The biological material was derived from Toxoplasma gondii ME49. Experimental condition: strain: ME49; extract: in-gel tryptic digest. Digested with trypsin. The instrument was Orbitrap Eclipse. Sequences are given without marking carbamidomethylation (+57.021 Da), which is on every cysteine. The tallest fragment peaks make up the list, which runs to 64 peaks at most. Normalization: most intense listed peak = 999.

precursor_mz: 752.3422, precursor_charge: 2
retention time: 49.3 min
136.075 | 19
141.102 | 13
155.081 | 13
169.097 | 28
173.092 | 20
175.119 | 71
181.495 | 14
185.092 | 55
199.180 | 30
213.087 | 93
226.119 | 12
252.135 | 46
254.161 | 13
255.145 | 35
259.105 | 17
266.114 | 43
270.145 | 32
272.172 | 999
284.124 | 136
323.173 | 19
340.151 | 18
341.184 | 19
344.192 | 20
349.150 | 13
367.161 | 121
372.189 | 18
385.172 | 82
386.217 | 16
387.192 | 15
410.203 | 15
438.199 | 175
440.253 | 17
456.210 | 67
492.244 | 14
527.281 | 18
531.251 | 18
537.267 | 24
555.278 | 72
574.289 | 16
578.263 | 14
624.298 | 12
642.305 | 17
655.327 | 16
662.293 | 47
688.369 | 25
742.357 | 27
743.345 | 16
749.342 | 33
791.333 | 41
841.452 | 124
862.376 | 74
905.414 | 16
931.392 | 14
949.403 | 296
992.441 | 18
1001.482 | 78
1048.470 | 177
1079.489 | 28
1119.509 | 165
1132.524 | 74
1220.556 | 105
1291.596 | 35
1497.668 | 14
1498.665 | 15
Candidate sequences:
* DPATAVSAEMGSDPR	0.99
Modifications: none | Elemental formula: C60H98N18O25S | Error: +1.8 ppm | Share of listed intensity explained: 81% | Bonds covered: 11 of 14 | Protein's organism: Toxoplasma gondii
Fragment assignments: 141.102 -> internal PA-28 | 155.081 -> internal AT-18 | 169.097 -> internal PA | 173.092 -> internal AT | 175.119 -> y1 | 185.092 -> a2 | 213.087 -> b2 | 252.135 -> internal PAT-18 | 254.161 -> y2-18 | 255.145 -> y2-17 | 266.114 -> b3-18 | 270.145 -> internal PAT | 272.172 -> y2 | 284.124 -> b3 | 341.184 -> internal PATA | 367.161 -> b4-18 | 385.172 -> b4 | 438.199 -> b5-18 | 440.253 -> internal PATAV | 456.210 -> b5 | 527.281 -> a6 | 531.251 -> y5 | 537.267 -> b6-18 | 555.278 -> b6 | 624.298 -> b7-18 | 642.305 -> b7 | 662.293 -> y6 | 791.333 -> y7 | 862.376 -> y8 | 931.392 -> y9-18 | 949.403 -> y9 | 1048.470 -> y10 | 1119.509 -> y11 | 1220.556 -> y12 | 1291.596 -> y13